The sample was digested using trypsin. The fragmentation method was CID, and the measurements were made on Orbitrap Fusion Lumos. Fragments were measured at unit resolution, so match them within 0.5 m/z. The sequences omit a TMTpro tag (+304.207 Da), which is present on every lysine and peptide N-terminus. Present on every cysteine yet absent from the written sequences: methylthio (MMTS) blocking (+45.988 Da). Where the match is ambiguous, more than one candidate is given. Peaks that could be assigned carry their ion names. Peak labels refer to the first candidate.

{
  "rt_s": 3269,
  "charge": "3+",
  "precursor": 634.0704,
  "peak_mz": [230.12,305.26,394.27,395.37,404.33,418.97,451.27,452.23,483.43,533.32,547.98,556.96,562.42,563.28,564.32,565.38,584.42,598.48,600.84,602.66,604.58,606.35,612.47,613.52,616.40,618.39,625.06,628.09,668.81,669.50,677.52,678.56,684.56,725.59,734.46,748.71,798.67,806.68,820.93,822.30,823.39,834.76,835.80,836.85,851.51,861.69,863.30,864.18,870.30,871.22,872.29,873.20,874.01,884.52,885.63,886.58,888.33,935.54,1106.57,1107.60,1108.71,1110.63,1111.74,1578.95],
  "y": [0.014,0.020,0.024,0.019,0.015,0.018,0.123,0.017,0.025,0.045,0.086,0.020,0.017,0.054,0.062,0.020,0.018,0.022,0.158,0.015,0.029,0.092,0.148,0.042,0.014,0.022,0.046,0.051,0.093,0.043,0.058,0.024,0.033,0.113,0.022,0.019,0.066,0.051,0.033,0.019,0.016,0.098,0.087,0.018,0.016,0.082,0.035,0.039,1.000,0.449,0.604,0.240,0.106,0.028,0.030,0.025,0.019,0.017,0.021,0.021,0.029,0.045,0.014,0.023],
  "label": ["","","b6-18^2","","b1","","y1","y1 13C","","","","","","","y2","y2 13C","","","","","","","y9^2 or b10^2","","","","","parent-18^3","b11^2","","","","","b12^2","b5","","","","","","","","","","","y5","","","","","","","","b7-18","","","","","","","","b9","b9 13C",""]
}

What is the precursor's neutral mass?
First m/z − 1.00728, then × 3: 1899.189 Da.

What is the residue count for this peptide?
Length: 13 residues.

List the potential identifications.
1) VVSSGAPHAILLK (0.85)
2) something unlisted (0.15)

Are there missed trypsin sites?
Zero missed sites.

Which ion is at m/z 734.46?
Assignment for m/z 734.46: b5, i.e. the first 5 residues (VVSSG), charge 1+.

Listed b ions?
b1, b5, b9, b11 and b12.

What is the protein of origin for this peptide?
All-trans-retinol 13,14-reductase (RETSAT, Q6NUM9), residues 200 to 212.